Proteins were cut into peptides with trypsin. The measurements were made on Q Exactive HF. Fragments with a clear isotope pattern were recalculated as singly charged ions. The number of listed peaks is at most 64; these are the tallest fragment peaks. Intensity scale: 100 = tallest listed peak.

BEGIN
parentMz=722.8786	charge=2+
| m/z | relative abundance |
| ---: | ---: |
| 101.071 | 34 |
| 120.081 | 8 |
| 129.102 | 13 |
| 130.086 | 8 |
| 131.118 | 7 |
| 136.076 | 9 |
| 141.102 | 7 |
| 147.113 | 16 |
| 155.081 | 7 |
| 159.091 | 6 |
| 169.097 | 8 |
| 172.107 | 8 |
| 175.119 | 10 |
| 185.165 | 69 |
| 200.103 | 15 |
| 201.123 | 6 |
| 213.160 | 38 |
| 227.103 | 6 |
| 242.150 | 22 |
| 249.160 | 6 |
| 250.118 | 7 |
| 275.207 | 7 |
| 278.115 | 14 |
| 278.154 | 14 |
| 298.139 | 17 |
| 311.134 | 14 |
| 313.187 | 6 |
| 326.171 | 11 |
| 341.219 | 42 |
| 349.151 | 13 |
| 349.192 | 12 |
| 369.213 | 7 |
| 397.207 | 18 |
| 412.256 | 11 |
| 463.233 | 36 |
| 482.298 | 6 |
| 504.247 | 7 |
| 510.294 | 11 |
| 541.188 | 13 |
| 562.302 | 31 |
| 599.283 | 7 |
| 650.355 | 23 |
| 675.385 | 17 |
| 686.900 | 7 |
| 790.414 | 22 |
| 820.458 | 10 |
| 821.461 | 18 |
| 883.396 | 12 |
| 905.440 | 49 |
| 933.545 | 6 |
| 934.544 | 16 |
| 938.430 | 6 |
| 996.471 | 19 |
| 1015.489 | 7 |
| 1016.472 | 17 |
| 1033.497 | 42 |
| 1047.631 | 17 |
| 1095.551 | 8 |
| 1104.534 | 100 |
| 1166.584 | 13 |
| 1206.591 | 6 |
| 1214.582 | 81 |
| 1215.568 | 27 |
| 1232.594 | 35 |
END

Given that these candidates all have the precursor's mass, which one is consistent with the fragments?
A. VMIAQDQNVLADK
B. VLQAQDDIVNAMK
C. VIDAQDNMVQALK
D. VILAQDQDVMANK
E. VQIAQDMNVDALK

Answer: B

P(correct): 0.99
Ions assigned:
101.071 immonium Q
129.102 y1-H2O
130.086 y1-NH3
147.113 y1
172.107 internal QA-CO
185.165 a2
200.103 internal QA
213.160 b2
242.150 internal LQ
278.154 y2
313.187 internal LQA
341.219 b3
349.192 y3
412.256 b4
463.233 y4
562.302 y5
675.385 y6
790.414 y7
905.440 y8
1015.489 y9-H2O
1016.472 y9-NH3
1033.497 y9
1104.534 y10
1214.582 y11-H2O
1215.568 y11-NH3
1232.594 y11